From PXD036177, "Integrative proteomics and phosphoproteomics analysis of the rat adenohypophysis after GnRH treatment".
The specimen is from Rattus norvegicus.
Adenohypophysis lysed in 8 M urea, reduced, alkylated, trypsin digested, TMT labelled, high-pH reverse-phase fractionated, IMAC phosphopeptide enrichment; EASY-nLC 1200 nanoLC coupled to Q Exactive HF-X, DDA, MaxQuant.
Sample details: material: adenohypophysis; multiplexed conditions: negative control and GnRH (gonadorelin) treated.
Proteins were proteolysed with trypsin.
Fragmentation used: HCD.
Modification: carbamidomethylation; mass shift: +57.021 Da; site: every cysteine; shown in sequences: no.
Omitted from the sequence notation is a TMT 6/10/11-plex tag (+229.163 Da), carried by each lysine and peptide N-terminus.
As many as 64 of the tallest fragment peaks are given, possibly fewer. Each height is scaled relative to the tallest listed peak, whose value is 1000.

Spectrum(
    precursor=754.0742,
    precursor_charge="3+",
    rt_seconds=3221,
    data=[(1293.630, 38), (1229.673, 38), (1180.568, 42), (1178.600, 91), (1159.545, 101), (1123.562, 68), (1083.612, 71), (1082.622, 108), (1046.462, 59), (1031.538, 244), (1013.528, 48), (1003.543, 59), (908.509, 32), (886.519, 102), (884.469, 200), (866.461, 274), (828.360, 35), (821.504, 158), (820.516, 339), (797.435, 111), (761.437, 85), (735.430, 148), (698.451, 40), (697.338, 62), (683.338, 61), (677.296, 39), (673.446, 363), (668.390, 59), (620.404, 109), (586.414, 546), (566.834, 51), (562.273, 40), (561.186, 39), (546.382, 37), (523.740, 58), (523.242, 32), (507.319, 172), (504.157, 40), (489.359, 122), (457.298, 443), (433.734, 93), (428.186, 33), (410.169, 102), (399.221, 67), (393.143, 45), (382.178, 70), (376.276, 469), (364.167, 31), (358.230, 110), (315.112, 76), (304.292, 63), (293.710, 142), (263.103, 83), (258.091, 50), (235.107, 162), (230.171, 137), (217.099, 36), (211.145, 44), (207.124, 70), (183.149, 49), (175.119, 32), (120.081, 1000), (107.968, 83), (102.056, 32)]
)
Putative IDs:
- QVPNESFFN[+0.9840]FFSPLK 0.98
Mods: deamidation on N9 | Calculated monoisotopic mass: 2259.1982 Da | Backbone bonds with an ion: 13 of 14 | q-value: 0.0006 | Protein's organism: Rattus norvegicus | Measured neutral mass: 2259.201 Da | Residues whose order the peaks leave open: P3-N4
Peak identities:
E immonium 102.056
F immonium 120.081
internal-PL-28 183.149
internal-PL 211.145
internal-SF-18 217.099
whole tag 230.171
internal-SF 235.107
internal-FN[+0.9840] 263.103
y(3)(2+) 293.710
b(1) 358.230
internal-SFF-18 364.167
y(1) 376.276
internal-SFF 382.178
internal-FFN[+0.9840] 410.169
b(2) 457.298
y(2) 489.359
y(3) 586.414
b(4) 668.390
y(4) 673.446
b(5) 797.435
y(5) 820.516
b(6)-18 866.461
b(6) 884.469
a(7) 1003.543
b(7)-18 1013.528
b(7) 1031.538
b(8) 1178.600
y(8) 1229.673
b(9) 1293.630